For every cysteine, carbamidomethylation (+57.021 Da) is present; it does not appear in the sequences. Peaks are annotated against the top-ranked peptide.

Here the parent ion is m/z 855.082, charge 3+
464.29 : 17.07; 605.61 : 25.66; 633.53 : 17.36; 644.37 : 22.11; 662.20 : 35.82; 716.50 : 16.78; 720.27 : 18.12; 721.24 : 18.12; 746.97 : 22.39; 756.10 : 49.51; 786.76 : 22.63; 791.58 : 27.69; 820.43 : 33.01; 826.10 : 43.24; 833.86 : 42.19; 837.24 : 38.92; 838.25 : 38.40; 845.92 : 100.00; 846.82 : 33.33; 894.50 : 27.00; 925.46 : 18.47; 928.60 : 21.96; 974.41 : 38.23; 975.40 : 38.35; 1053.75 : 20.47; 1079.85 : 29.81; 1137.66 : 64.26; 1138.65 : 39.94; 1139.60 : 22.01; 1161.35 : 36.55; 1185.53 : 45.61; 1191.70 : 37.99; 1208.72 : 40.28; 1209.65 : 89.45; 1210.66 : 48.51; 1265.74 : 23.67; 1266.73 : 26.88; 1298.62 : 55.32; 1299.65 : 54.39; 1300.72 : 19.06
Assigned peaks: y7 = 716.50, y9 +EE = 974.41, y10 +Y = 1137.66, y11 +K = 1265.74, y11^2 = 633.53, b6 = 644.37, b8 +SM(diox) = 894.50, b10 +YQ = 1185.53, b11 +I = 1298.62, y10 isotope = 1138.65, b11 isotope = 1299.65
Sequences that fit: {"SRAEAESM(diox)YQIKYEELQSLAGK": 0.40}
Measured neutral mass: 2562.224 Da

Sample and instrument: The sample material stems from Homo sapiens. Recorded for this sample: strain: MCF-7; material: cells; extract: immunoprecipitate, in-gel trypsin digest. The protease here was trypsin. Fragment m/z values are accurate only to about 0.5.